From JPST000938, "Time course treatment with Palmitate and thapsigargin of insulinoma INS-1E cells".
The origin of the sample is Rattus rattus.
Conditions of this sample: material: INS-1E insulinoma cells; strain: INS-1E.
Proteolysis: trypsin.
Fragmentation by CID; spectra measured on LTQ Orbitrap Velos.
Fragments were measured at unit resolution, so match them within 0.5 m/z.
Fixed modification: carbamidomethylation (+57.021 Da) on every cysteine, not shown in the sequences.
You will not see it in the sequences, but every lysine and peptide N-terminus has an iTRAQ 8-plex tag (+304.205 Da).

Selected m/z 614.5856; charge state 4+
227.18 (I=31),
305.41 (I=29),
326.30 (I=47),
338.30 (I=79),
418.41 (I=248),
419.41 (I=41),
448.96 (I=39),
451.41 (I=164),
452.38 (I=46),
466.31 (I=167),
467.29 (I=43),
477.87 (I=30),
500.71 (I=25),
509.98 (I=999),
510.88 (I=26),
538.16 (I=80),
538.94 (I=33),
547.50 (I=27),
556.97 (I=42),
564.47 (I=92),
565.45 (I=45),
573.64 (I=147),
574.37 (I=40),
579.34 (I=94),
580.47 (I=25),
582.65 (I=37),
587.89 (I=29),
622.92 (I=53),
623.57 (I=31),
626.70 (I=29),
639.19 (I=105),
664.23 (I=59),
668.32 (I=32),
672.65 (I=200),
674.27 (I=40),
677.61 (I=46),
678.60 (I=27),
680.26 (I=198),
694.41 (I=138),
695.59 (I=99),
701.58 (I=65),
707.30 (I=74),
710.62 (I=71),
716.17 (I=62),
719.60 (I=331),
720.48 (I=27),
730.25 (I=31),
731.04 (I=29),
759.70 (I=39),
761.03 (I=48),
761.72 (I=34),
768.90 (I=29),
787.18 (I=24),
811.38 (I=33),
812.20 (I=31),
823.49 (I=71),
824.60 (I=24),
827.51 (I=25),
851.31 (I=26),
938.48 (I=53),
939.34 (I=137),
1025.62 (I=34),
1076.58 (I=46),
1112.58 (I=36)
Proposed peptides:
1) LPAKPEVSSDEDIQYR (secure, 99%)
Formula: C94[13C]14H175N27[15N]2O35; Precursor mass error: -3.4 ppm; Matched intensity: 60%; Bonds covered: 10 of 15; Protein: Trifunctional enzyme subunit alpha, mitochondrial (Hadha, Q64428); Location: 661-676; Residues the ladder does not order: P2-K4, P5-V7, Y15-R16
Marked peaks:
227.18 (I=31) ?,
305.41 (I=29) ?,
326.30 (I=47) ?,
338.30 (I=79) y2,
418.41 (I=248) b1,
419.41 (I=41) b1 13C,
448.96 (I=39) ?,
451.41 (I=164) ?,
452.38 (I=46) ?,
466.31 (I=167) y3,
467.29 (I=43) y3 13C,
477.87 (I=30) ?,
500.71 (I=25) ?,
509.98 (I=999) b4(2+),
510.88 (I=26) ?,
538.16 (I=80) ?,
538.94 (I=33) ?,
547.50 (I=27) ?,
556.97 (I=42) y9(2+),
564.47 (I=92) ?,
565.45 (I=45) ?,
573.64 (I=147) ?,
574.37 (I=40) ?,
579.34 (I=94) y4,
580.47 (I=25) y4 13C,
582.65 (I=37) ?,
587.89 (I=29) ?,
622.92 (I=53) ?,
623.57 (I=31) ?,
626.70 (I=29) ?,
639.19 (I=105) ?,
664.23 (I=59) ?,
668.32 (I=32) ?,
672.65 (I=200) b7(2+),
674.27 (I=40) ?,
677.61 (I=46) ?,
678.60 (I=27) ?,
680.26 (I=198) y15(3+),
694.41 (I=138) y5,
695.59 (I=99) ?,
701.58 (I=65) ?,
707.30 (I=74) ?,
710.62 (I=71) ?,
716.17 (I=62) b8(2+),
719.60 (I=331) y12(2+),
720.48 (I=27) ?,
730.25 (I=31) ?,
731.04 (I=29) ?,
759.70 (I=39) b9(2+),
761.03 (I=48) ?,
761.72 (I=34) ?,
768.90 (I=29) ?,
787.18 (I=24) ?,
811.38 (I=33) ?,
812.20 (I=31) ?,
823.49 (I=71) y6,
824.60 (I=24) y6 13C,
827.51 (I=25) ?,
851.31 (I=26) ?,
938.48 (I=53) y7,
939.34 (I=137) b12(2+),
1025.62 (I=34) y8,
1076.58 (I=46) ?,
1112.58 (I=36) y9